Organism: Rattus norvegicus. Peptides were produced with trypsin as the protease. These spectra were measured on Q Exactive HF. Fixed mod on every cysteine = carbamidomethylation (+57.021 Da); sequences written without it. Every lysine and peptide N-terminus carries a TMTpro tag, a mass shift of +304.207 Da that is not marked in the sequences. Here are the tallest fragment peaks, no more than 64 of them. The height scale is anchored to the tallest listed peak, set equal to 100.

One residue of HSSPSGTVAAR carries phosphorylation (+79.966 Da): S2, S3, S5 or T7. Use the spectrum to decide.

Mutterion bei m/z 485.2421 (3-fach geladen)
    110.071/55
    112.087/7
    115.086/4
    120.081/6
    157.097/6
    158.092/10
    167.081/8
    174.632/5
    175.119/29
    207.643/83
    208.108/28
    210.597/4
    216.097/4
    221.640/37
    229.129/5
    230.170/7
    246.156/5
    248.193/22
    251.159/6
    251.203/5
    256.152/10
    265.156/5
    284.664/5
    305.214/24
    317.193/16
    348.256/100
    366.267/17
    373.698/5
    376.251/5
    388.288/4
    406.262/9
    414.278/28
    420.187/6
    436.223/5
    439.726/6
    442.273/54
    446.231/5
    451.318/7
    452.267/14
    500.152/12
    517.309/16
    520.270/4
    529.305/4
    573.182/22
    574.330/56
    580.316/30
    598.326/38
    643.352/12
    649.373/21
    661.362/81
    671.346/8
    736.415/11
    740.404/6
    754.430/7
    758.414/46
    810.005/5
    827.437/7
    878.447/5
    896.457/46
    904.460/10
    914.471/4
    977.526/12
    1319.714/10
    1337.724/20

The location is S3: HSS(+79.97)PSGTVAAR. The evidence from b2²⁺ at 265.156 and b2 at 529.305 fits S3 and not S2. S3 fits y7 at 661.362 and y8 at 758.414; the alternative, S5, fails to. The modification must be on S3, not on T7, to fit y6 at 574.330, y7 at 661.362 and y8 at 758.414.

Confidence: firm, 98%
Peaks accounted for: 110.071: H immonium, 112.087: R-NH3 immonium, 158.092: y1-NH3, 175.119: y1, 221.640: b1²⁺, 229.129: y2-NH3, 246.156: y2, 256.152: b2-H2O²⁺, 265.156: b2²⁺, 305.214: cleaved tag, 317.193: y3, 414.278: a1, 442.273: b1, 517.309: y5, 529.305: b2, 574.330: y6, 598.326: b3-H3PO4, 643.352: y7-H2O, 661.362: y7, 740.404: y8-H2O, 758.414: y8, 827.437: y9-H3PO4, 914.471: y10-H3PO4